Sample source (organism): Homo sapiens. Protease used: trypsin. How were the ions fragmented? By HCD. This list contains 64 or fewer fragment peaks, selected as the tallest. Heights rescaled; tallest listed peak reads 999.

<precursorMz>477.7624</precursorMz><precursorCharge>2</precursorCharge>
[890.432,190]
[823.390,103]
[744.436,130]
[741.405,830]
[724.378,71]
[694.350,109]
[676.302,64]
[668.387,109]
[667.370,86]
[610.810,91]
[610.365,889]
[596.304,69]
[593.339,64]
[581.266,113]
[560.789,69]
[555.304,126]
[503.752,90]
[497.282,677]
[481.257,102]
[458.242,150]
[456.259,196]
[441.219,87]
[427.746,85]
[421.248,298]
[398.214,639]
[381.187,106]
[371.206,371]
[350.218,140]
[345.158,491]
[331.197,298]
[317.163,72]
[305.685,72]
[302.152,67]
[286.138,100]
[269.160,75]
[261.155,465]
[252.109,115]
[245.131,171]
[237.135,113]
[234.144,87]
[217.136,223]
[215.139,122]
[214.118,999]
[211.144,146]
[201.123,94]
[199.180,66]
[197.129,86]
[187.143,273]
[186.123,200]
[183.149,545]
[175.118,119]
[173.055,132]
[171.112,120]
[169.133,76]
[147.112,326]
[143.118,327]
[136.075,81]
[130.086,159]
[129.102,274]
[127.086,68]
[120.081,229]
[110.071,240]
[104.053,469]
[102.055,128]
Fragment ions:
147.112 → y1
261.155 → y2
398.214 → y3
497.282 → y4
610.365 → y5
305.685 → y5^2
741.405 → y6
371.206 → y6^2
427.746 → y7^2
214.118 → b2
345.158 → b3
458.242 → b4
129.102 → y1-H2O
130.086 → y1-NH3
381.187 → y3-NH3
593.339 → y5-NH3
724.378 → y6-NH3
186.123 → a2
317.163 → a3
217.136 → internal LM-CO
237.135 → internal VH
245.131 → internal LM
252.109 → internal HN
350.218 → internal LVH
481.257 → internal MLVH
104.053 → immonium M
110.071 → immonium H
Top hit: (carb)-GLMLVHNK (very strong, 99%)
Chemical formula: C41H71N13O11S | Theoretical neutral mass: 953.5117 Da | Protein's organism: Homo sapiens | Stretches of unproven order: none